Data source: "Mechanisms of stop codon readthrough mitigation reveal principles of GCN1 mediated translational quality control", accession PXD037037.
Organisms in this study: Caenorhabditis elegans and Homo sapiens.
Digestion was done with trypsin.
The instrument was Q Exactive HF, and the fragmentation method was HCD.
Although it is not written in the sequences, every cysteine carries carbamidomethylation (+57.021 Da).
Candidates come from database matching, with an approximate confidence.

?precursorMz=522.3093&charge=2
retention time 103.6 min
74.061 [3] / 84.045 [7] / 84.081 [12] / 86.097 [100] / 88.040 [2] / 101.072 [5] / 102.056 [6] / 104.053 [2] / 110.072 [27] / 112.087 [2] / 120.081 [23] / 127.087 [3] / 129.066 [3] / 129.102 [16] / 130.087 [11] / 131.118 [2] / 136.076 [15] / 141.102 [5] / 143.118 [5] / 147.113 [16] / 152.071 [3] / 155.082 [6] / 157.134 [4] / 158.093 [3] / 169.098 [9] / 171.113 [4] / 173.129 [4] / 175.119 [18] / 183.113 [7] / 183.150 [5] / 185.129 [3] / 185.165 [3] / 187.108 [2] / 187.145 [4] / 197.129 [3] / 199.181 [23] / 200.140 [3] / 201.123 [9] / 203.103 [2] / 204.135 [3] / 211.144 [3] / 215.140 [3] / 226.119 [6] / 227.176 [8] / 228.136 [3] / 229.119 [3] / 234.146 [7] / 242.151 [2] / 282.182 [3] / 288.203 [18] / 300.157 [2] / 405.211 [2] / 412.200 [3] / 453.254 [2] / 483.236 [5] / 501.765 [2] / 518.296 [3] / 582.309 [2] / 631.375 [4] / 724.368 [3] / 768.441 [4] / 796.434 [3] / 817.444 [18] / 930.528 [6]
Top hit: ILGELLTER
Assignment confidence: 0.99
Alternative assignments: none found
PTMs: none
Bond coverage: 6 of 8
From protein: Small ribosomal subunit protein mS29 (dap-3, G5EFC8)
Location: 171-179
Fragment assignments:
74.061 [3] = immonium T / 84.045 [7] = immonium E-H2O / 84.081 [12] = ? / 86.097 [100] = immonium L/I / 88.040 [2] = ? / 101.072 [5] = ? / 102.056 [6] = immonium E / 104.053 [2] = ? / 110.072 [27] = ? / 112.087 [2] = immonium R-NH3 / 120.081 [23] = ? / 127.087 [3] = ? / 129.066 [3] = ? / 129.102 [16] = ? / 130.087 [11] = ? / 131.118 [2] = ? / 136.076 [15] = ? / 141.102 [5] = ? / 143.118 [5] = ? / 147.113 [16] = ? / 152.071 [3] = ? / 155.082 [6] = ? / 157.134 [4] = ? / 158.093 [3] = y1-NH3 / 169.098 [9] = ? / 171.113 [4] = ? / 173.129 [4] = ? / 175.119 [18] = y1 / 183.113 [7] = ? / 183.150 [5] = ? / 185.129 [3] = ? / 185.165 [3] = ? / 187.108 [2] = ? / 187.145 [4] = ? / 197.129 [3] = ? / 199.181 [23] = a2 / 200.140 [3] = ? / 201.123 [9] = ? / 203.103 [2] = ? / 204.135 [3] = ? / 211.144 [3] = ? / 215.140 [3] = ? / 226.119 [6] = ? / 227.176 [8] = b2 / 228.136 [3] = ? / 229.119 [3] = ? / 234.146 [7] = ? / 242.151 [2] = ? / 282.182 [3] = ? / 288.203 [18] = ? / 300.157 [2] = internal-LGE / 405.211 [2] = y3 / 412.200 [3] = ? / 453.254 [2] = ? / 483.236 [5] = ? / 501.765 [2] = ? / 518.296 [3] = y4 / 582.309 [2] = ? / 631.375 [4] = y5 / 724.368 [3] = ? / 768.441 [4] = ? / 796.434 [3] = ? / 817.444 [18] = y7 / 930.528 [6] = y8